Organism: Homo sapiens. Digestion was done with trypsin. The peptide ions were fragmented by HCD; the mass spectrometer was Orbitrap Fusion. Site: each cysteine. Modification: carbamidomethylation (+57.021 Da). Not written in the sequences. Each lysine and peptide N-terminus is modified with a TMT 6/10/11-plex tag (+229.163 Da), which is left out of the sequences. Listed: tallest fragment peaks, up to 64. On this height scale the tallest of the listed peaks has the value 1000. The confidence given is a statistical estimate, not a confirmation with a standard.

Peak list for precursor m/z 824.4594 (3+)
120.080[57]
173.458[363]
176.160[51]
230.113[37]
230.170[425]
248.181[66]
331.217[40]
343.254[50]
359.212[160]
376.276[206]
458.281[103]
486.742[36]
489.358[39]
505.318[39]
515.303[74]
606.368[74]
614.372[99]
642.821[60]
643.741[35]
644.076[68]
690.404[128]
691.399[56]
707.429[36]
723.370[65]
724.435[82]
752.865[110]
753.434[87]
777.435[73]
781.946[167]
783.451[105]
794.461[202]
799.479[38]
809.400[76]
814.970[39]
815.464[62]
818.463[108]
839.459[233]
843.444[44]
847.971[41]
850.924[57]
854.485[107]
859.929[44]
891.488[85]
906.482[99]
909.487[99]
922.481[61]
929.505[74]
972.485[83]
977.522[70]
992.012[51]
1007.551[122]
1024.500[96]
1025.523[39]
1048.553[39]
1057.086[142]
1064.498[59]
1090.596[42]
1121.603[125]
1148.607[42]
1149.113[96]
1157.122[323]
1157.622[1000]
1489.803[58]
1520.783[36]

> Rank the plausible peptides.
1) EVGVYEALKDDSW(diox)LK (confidence 0.90)

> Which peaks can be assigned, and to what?
whole tag (230.170) | b11^2 (839.459) | y1 (376.276) | y4 (794.461) | b10^2 (781.946) | b1 (359.212) | y14^2 (1057.086) | y3-NH3 (690.404) | y13^2 (1007.551) | parent-H2O^3 (818.463) | y9^2 (783.451) | b2 (458.281) | b6 (906.482) | b4 (614.372) | y5 (909.487) | y5-H2O (891.488) | b9^2 (724.435) | b3 (515.303) | y11^2 (929.505) | b5 (777.435) | b7 (977.522) | y7^2 (691.399) | b13^2 (992.012) | b8 (1090.596) | y10^2 (847.971) | a1 (331.217) | y2 (489.358) | b14^2 (1048.553) | y3 (707.429)

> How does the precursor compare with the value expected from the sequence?
Referenced to the computed m/z of 824.4594, the error is 0.0 ppm.

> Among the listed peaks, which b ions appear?
b1, b2, b3, b4, b5, b6, b7, b8, b9, b10, b11, b13 and b14.

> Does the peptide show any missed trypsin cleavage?
1 missed: after K9.

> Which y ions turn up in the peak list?
y1, y2, y3, y4, y5, y7, y9, y10, y11, y13 and y14.